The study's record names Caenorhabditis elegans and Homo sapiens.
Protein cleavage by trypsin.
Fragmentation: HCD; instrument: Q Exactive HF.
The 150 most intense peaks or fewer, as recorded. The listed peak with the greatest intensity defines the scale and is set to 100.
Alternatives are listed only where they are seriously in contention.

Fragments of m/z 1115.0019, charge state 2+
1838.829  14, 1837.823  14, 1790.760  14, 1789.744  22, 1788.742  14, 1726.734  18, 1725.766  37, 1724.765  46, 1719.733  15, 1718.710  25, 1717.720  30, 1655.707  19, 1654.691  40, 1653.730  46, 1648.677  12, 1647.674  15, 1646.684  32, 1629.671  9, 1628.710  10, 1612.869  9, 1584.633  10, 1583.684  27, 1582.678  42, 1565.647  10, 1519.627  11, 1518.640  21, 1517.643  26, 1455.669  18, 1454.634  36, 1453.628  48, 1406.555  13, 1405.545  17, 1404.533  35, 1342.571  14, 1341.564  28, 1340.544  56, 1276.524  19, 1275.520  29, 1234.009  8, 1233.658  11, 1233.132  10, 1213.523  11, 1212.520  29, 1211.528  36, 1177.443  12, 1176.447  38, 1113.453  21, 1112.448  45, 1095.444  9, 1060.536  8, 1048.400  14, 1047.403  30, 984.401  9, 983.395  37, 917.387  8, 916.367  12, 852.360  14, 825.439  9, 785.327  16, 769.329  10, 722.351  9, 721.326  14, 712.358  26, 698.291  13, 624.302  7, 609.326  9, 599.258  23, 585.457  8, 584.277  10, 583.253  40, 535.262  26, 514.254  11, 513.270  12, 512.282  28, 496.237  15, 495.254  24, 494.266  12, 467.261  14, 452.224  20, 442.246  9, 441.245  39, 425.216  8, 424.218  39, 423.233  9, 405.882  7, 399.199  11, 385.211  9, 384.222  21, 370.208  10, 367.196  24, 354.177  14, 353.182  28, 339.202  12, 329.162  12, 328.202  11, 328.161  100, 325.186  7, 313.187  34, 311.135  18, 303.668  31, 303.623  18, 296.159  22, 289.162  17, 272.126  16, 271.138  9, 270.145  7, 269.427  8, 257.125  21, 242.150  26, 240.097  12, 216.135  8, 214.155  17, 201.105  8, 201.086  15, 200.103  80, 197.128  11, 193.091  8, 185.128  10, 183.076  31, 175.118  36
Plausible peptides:
#1 AQQLAAELEVEMMADM[Oxidation]YNR, 50%
#2 AQQLAAELEVEMM[Oxidation]ADMYNR, 45%
Organism: Homo sapiens | Observed mass: 2227.989 Da
Peak assignments under the best match:
175.12: y1
183.08: b2-17
200.10: b2
201.11: b2 13C
272.13: int. AAE
289.16: y2
311.14: b3-17
313.19: int. QLA
328.16: b3
329.16: b3 13C
370.21: int. QQL
384.22: int. QLAA
423.23: b4-18
424.22: b4-17
441.25: b4
442.25: b4 13C
452.22: y3
494.27: b5-18
495.25: b5-17
512.28: b5
535.26: y4-64
599.26: y4
712.36: b7
721.33: y6-64
785.33: y6
825.44: b8
852.36: y7-64
916.37: y7
1047.40: y8
1048.40: y8 13C
1112.45: y9-64
1113.45: y9-64 13C
1176.45: y9
1177.44: y9 13C
1275.52: y10
1276.52: y10 13C
1517.64: y12
1518.64: y12 13C
1582.68: y13-64
1583.68: y13-64 13C
1629.67: y13-17
1646.68: y13
1647.67: y13 13C
1648.68: y13 13C2
1653.73: y14-64
1717.72: y14
1718.71: y14 13C
1724.77: y15-64
1725.77: y15-64 13C
1788.74: y15
1789.74: y15 13C
1790.76: y15 13C2